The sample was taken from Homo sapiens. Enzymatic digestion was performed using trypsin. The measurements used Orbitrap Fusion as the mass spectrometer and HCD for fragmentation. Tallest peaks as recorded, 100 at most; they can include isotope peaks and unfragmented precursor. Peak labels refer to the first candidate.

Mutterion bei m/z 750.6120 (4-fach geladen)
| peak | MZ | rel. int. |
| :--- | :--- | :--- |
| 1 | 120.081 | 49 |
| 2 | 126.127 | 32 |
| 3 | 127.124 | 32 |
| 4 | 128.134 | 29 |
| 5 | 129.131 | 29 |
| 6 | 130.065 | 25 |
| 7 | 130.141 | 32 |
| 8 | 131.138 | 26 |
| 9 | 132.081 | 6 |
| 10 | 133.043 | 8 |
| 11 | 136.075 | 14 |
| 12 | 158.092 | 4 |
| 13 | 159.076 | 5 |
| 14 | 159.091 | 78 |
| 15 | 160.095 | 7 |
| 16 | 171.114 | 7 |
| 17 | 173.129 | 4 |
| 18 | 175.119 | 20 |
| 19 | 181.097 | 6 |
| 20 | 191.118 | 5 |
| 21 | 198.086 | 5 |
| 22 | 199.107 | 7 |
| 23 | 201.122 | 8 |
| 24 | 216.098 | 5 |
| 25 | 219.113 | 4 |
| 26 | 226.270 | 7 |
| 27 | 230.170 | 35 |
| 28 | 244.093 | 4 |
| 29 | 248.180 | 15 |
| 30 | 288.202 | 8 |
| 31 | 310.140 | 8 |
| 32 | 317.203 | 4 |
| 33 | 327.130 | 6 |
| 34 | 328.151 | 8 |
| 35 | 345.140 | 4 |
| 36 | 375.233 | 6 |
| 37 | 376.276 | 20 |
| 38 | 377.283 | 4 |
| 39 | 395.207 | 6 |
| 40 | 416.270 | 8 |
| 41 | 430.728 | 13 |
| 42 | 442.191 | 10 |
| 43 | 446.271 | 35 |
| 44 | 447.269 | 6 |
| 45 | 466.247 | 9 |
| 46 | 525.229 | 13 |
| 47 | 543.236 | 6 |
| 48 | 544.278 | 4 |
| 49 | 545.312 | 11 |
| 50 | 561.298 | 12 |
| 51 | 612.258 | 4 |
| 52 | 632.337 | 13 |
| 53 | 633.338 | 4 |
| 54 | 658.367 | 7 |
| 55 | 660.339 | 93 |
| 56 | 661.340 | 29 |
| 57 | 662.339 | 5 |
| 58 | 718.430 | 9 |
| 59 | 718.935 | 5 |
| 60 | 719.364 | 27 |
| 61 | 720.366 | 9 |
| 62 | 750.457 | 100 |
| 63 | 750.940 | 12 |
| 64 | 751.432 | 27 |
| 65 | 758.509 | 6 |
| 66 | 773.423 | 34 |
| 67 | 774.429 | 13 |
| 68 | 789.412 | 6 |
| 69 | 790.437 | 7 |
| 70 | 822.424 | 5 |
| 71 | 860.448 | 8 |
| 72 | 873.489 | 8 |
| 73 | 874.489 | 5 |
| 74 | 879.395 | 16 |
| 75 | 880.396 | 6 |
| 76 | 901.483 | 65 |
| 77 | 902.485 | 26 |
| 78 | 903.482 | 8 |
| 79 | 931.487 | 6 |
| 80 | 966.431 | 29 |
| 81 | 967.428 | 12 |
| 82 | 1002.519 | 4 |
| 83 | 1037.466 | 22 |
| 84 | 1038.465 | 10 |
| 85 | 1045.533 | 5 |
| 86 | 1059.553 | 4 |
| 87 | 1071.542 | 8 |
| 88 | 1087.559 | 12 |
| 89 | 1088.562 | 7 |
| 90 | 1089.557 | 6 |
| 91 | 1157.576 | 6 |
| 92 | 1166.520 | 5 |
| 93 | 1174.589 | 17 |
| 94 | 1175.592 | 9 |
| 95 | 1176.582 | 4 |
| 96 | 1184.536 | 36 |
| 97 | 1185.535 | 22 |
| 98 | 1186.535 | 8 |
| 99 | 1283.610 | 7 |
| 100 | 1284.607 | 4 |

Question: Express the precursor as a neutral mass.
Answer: From (m/z − 1.00728) × 4 we get 2998.419 Da.

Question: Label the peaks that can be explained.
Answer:
mz,ion
175.119,y1
288.202,y2
375.233,y3
446.271,y4
561.298,y5
632.337,y6
719.364,y7
879.395,y8
966.431,y9
1037.466,y10
1184.536,y11
1283.610,y12
317.203,b1
416.270,b2
545.312,b3
660.339,b4
773.423,b5
901.483,b6
1087.559,b7
1174.589,b8
158.092,y1-NH3
544.278,y5-NH3
1166.520,y11-H2O
1157.576,b8-NH3
873.489,a6
159.076,int. AS
171.114,int. PT-CO
173.129,int. TV-CO
181.097,int. PT-H2O
191.118,int. FA-CO
198.086,int. NT-H2O
199.107,int. PT
201.122,int. TV
216.098,int. NT
219.113,int. FA
244.093,int. EN
310.140,int. PTE-H2O
327.130,int. TEN-H2O
328.151,int. PTE
345.140,int. TEN
442.191,int. PTEN
543.236,int. PTENT
120.081,imm. F
133.043,imm. C(cam)
159.091,imm. W
230.170,cleaved tag
126.127,reporter
127.124,reporter
128.134,reporter
129.131,reporter
130.141,reporter
131.138,reporter
160.095,imm. W+i
633.338,y6+i
661.340,b4+i
662.339,b4+2i
720.366,y7+i
774.429,b5+i
874.489,a6+i
880.396,y8+i
902.485,b6+i
903.482,b6+2i
967.428,y9+i
1038.465,y10+i
1088.562,b7+i
1089.557,b7+2i
1175.592,b8+i
1185.535,y11+i
1186.535,y11+2i
1284.607,y12+i

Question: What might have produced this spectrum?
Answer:
1. [TMT6plex]-SVEDLQWSPTENTVFASC[Carbamidomethyl]SADASIR (99%)